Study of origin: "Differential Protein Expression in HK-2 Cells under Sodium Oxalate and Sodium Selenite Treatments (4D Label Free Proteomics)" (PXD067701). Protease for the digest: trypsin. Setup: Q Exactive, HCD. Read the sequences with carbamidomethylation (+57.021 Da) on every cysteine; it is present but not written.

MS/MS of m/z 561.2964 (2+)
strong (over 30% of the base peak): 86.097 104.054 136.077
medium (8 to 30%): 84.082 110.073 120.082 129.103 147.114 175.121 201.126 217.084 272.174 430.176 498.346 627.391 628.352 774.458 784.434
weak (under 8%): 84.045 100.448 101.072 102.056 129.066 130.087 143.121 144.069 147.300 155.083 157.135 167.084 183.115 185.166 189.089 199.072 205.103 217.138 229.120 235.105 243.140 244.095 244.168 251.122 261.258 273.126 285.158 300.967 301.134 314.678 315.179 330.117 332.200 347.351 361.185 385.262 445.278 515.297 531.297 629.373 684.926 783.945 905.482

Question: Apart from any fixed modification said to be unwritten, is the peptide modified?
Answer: No modification to report.

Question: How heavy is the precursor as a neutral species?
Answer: 1120.578 Da. Working: subtract the proton mass 1.00728 from the m/z, then multiply by 2.

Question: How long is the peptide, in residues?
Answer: Residue count: 9.

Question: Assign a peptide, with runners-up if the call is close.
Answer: DTMFELLPR
Match confidence: very strong, 99%

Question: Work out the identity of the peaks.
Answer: 175.121 [y1], 272.174 [y2], 385.262 [y3], 498.346 [y4], 627.391 [y5], 774.458 [y6], 217.084 [b2], 199.072 [b2-18], 330.117 [b3-18], 189.089 [a2], 84.045 [imm(E-18)], 86.097 [imm(L/I)], 102.056 [imm(E)], 104.054 [imm(M)], 120.082 [imm(F)]

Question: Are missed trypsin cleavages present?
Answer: No missed sites.

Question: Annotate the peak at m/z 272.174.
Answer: Ion y2 is the peak at m/z 272.174: the last 2 residues (PR), charge 1+.

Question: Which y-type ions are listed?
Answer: y1, y2, y3, y4, y5 and y6.

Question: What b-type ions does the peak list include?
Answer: b2.